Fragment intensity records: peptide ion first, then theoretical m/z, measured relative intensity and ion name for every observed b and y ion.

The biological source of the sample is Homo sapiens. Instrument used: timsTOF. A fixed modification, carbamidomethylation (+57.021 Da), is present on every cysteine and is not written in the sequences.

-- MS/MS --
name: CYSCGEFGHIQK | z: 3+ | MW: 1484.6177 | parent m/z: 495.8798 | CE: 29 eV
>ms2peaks
263.16	397 (y4^2+);
275.17	624 (y2);
291.67	767 (y5^2+);
324.10	259 (b2);
365.21	375 (y6^2+);
388.26	482 (y3);
411.13	299 (b3);
458.24	571 (y8^2+);
525.31	589 (y4);
538.25	999 (y9^2+);
581.77	812 (y10^2+);
582.34	263 (y5);
606.23	241 (b10^2+);
628.19	415 (b5);
663.30	660 (y11^2+);
729.40	945 (y6);
757.23	223 (b6);
858.45	196 (y7);
915.47	522 (y8);
1075.50	125 (y9);
1162.53	263 (y10)

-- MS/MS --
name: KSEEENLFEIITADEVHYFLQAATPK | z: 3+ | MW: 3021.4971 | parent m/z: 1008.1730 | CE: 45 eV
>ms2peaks
244.17	333 (y2);
345.18	902 (b3);
345.21	493 (y3);
474.22	611 (b4);
487.29	777 (y5);
553.75	971 (b9^2+);
603.26	611 (b5);
637.85	999 (y11^2+);
702.37	638 (y12^2+);
717.30	451 (b6);
795.40	805 (y14^2+);
830.39	520 (b7);
845.93	354 (y15^2+);
874.91	270 (b15^2+);
875.50	500 (y8);
924.45	874 (b16^2+);
959.01	611 (y17^2+);
977.46	354 (b8);
992.98	486 (b17^2+);
1023.53	867 (y18^2+);
1038.56	312 (y9);
1097.06	368 (y19^2+);
1106.50	839 (b9);
1148.04	562 (b19^2+);
1175.62	395 (y10);
1204.59	486 (b20^2+);
1210.63	513 (y21^2+);
1219.58	562 (b10);
1274.69	201 (y11);
1339.67	208 (y23^2+);
1403.73	319 (y12)

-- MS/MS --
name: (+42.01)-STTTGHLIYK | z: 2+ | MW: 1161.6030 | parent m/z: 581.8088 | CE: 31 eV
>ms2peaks
231.10	139 (b2);
310.18	330 (y2);
332.15	175 (b3);
423.26	237 (y3);
433.19	175 (b4);
490.21	105 (b5);
536.34	102 (y4);
627.27	272 (b6);
673.40	381 (y5);
730.42	534 (y6);
740.36	419 (b7);
831.47	851 (y7);
853.44	330 (b8);
932.52	999 (y8);
1016.50	185 (b9);
1033.57	157 (y9)

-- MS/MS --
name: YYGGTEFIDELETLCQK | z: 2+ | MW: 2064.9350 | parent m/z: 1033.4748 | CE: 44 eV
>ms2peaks
327.13	387 (b2);
384.16	190 (b3);
435.20	746 (y3);
441.18	633 (b4);
542.22	324 (b5);
548.29	647 (y4);
649.33	457 (y5);
671.27	943 (b6);
778.38	999 (y6);
818.34	570 (b7);
891.46	359 (y7);
931.42	422 (b8);
1020.50	429 (y8);
1046.45	324 (b9);
1135.53	176 (y9);
1175.49	520 (b10);
1248.61	457 (y10);
1288.57	260 (b11);
1395.68	506 (y11);
1417.62	422 (b12);
1524.73	274 (y12);
1631.75	260 (b14)

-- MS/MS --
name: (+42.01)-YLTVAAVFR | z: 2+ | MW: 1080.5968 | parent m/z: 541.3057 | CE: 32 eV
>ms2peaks
319.17	687 (b2);
322.19	139 (y2);
420.21	147 (b3);
421.26	240 (y3);
492.29	289 (y4);
563.33	805 (y5);
590.32	205 (b5);
662.40	999 (y6);
763.45	993 (y7);
876.53	283 (y8)

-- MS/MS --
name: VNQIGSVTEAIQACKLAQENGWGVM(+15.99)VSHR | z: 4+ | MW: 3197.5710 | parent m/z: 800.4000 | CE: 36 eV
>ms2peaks
214.12	263 (b2);
312.18	125 (y2);
342.18	999 (b3);
399.21	451 (y3);
455.26	423 (b4);
498.28	329 (y4);
512.28	138 (b5);
599.31	254 (b6);
645.31	320 (y5);
799.43	257 (b8);
800.41	758 (b15^2+);
801.40	238 (y7);
856.95	316 (b16^2+);
928.47	401 (b9);
999.51	288 (b10);
1021.02	313 (b19^2+);
1044.50	78 (y9);
1136.06	338 (y20^2+);
1200.58	119 (y21^2+);
1251.10	373 (y22^2+);
1300.64	294 (y23^2+);
1372.67	194 (y25^2+);
1512.74	219 (b28^2+)

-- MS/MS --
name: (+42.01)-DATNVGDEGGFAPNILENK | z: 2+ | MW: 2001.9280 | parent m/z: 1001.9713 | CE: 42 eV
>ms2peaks
229.08	297 (b2);
261.16	330 (y2);
330.13	297 (b3);
390.20	104 (y3);
444.17	426 (b4);
503.28	270 (y4);
543.24	999 (b5);
600.26	145 (b6);
616.37	104 (y5);
715.29	158 (b7);
730.41	123 (y6);
827.46	873 (y7);
844.33	375 (b8);
898.50	375 (y8);
901.35	112 (b9);
958.37	166 (b10);
1045.57	193 (y9);
1102.59	230 (y10);
1105.44	311 (b11);
1159.61	112 (y11);
1176.48	477 (b12);
1273.53	104 (b13);
1288.65	169 (y12);
1403.68	107 (y13);
1460.70	142 (y14);
1500.66	126 (b15);
1559.77	201 (y15);
1673.81	67 (y16)